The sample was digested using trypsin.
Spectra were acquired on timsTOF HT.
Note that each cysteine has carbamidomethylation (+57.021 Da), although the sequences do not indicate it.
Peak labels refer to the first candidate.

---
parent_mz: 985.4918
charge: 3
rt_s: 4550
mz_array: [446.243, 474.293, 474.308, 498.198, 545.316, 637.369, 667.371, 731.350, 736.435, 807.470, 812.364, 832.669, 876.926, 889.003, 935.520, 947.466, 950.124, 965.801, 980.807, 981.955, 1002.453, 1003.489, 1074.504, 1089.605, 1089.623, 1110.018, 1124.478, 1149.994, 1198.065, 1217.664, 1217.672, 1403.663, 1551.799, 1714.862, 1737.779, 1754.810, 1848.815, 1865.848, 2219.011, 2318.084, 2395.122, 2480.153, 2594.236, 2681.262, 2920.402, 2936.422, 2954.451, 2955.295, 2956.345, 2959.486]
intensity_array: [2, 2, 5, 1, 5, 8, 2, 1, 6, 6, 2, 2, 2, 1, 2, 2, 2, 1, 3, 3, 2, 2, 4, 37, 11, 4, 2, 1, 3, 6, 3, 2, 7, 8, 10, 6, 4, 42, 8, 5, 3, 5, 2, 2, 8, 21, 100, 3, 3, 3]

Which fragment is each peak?
446.243 is internal ANLF | 474.308 is y4 | 498.198 is internal YGYN | 545.316 is y10(2+) | 637.369 is y5 | 736.435 is y6 | 807.470 is y7 | 812.364 is b15(2+) | 935.520 is y8 | 981.955 is b18(2+) | 1074.504 is b20(2+) | 1089.605 is y10 | 1110.018 is b21(2+) | 1217.664 is y11 | 1403.663 is b13 | 1551.799 is y14 | 1714.862 is y15 | 1737.779 is b16 | 1848.815 is b17-NH3 | 1865.848 is b17 | 2219.011 is b21 | 2318.084 is b22 | 2594.236 is b24 | 2681.262 is b25 | 2954.451 is precursor

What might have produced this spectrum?
IANLFGADHETAYGYNQPGQAVYLSVR
Posterior probability: 98%

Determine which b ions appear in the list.
b13, b15, b16, b17, b18, b20, b21, b22, b24 and b25.

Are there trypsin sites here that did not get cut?
No missed sites.